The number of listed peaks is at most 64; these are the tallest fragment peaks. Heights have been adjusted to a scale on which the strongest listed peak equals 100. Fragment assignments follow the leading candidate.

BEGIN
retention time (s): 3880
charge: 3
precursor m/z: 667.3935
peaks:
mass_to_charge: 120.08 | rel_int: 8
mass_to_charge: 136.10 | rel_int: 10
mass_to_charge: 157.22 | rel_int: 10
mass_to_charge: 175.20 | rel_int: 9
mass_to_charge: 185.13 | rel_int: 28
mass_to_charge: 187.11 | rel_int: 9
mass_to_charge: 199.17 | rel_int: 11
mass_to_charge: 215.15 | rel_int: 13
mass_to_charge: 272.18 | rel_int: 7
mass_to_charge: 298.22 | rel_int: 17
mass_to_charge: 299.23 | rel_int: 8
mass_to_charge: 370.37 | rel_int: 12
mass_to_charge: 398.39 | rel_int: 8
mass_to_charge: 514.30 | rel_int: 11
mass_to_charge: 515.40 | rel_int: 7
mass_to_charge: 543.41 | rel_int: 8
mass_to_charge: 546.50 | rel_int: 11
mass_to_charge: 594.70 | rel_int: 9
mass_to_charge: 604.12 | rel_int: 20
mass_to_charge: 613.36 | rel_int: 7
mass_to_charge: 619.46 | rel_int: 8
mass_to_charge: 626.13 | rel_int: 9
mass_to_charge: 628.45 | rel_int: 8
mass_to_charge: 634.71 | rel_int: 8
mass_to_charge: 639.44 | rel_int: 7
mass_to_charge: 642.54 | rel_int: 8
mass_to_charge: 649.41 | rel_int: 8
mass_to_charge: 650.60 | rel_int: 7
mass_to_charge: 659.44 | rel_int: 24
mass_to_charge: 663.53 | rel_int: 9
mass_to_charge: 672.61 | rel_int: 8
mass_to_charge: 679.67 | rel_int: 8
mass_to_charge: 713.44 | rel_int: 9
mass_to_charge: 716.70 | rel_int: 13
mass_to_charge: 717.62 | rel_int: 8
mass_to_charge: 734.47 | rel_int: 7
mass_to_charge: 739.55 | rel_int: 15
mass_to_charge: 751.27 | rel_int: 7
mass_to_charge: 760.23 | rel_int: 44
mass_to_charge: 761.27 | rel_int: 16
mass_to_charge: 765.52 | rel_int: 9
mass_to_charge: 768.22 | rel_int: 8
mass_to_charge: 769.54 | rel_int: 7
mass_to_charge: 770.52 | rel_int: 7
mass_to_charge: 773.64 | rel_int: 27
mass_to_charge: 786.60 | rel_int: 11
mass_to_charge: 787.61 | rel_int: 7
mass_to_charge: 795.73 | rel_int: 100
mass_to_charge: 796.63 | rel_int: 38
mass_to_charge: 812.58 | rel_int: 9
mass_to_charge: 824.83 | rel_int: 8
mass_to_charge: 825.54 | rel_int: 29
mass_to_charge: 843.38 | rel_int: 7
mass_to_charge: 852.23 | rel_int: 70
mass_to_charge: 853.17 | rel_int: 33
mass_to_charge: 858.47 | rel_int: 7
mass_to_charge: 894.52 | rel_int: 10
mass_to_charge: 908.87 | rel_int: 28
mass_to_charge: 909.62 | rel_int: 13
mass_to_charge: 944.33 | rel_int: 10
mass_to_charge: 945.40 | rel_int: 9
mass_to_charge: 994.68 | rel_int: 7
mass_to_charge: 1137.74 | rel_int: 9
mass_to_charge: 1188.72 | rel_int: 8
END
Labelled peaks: 175.20 y1, 543.41 y5, 272.18 y5(2+), 642.54 y6, 739.55 y7, 370.37 y7(2+), 994.68 y10, 546.50 y11(2+), 1188.72 y12, 594.70 y12(2+), 716.70 y14(2+), 760.23 y15(2+), 795.73 y16(2+), 852.23 y17(2+), 908.87 y18(2+), 944.33 y19(2+), 185.13 b2, 298.22 b3, 812.58 b8, 786.60 y16-H2O(2+), 628.45 a7, 157.22 a2 or y1-H2O
Best hit: LALLASSRPPPASPVSPLAR (99%)
Elemental formula: C90H154N26O25
Monoisotopic mass: 1999.1578 Da
Explained intensity: 48%
Cleavages seen: 13 of 19
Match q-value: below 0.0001
Neutral mass: 1999.159 Da

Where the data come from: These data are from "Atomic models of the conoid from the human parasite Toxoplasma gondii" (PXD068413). Organism(s): Toxoplasma gondii. The sample was digested using trypsin. The instrument was Orbitrap Eclipse. The fragment scans are low resolution (about ±0.5 m/z).